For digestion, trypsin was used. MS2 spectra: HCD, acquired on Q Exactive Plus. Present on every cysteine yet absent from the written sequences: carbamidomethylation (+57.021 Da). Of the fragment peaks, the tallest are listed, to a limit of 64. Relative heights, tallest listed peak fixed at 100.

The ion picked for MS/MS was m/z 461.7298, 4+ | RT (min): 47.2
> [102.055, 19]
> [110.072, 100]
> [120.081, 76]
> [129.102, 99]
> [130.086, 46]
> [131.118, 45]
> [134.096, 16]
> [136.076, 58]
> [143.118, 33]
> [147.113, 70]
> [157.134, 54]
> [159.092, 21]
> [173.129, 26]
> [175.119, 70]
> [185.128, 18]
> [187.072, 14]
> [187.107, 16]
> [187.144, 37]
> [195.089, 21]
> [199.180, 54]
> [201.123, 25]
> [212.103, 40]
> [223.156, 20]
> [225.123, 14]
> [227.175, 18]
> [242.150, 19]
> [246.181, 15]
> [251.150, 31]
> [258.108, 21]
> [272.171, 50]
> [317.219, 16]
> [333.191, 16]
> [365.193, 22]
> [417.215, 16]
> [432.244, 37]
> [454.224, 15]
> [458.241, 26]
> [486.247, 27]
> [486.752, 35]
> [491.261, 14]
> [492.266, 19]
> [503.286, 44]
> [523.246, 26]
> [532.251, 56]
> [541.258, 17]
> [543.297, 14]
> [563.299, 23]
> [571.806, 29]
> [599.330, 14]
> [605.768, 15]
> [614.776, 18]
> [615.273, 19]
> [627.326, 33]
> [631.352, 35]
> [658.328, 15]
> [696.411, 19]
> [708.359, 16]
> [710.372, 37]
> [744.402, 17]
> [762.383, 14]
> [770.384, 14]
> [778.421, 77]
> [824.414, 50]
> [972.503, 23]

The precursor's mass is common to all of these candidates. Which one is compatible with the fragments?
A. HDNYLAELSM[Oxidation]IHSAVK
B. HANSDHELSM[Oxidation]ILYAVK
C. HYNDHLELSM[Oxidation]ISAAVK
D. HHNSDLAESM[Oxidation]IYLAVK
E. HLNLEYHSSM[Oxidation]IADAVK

The peptide is HLNLEYHSSM[Oxidation]IADAVK (E).

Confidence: almost certain, 99%
Matched peaks: Imm-E (102.055); Imm-H (110.072); y1-H2O+ (129.102); y1-NH3+ (130.086); Imm-Y (136.076); y1+ (147.113); a2+ (223.156); y2+ (246.181); b2+ (251.150); int. ADA (258.108); y3+ (317.219); b3+ (365.193); y4+ (432.244); b7++ (454.224); y5+ (503.286); b9-H2O++ (532.251); b9++ (541.258); b10-H2O++ (605.768); b10++ (614.776); b10++ iso1 (615.273); b6+ (770.384)